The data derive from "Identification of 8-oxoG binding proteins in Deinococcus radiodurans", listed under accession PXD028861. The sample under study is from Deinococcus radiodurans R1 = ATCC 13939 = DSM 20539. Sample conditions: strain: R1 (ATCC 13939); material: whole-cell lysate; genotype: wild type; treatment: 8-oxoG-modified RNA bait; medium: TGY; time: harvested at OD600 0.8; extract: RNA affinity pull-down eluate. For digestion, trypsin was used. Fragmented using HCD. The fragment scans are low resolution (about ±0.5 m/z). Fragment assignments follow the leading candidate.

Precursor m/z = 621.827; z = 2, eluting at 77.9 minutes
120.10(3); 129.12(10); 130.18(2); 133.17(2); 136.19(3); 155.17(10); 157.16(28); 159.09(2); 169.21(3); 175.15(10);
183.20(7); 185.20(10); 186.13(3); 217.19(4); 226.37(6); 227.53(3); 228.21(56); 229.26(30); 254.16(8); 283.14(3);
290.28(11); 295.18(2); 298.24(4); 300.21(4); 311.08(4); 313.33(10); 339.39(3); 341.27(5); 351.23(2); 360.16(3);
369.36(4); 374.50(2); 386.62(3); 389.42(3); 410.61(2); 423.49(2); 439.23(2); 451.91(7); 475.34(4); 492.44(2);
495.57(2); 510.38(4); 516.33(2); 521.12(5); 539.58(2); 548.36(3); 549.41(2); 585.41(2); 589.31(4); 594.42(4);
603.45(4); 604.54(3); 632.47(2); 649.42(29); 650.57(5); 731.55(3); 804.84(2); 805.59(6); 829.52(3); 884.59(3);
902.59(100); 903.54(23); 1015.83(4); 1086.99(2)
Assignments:
y8 902.59
b3 228.21
y5 649.42
b2 157.16
y8 isotope 903.54
y2 290.28
a4 313.33
y1 175.15
a2 129.12
y7 805.59
b4 341.27
y5 isotope 650.57
b7 594.42
Imm-F 120.10
y8-18 884.59
y5-17 632.47
b6 495.57
Best match: GVALPGVPFDDR
Chance of being right: 0.99
Other contenders: none in contention
Intensity explained: 61%
Bonds covered: 8 of 11
Species: Deinococcus radiodurans
Measured neutral mass: 1241.639 Da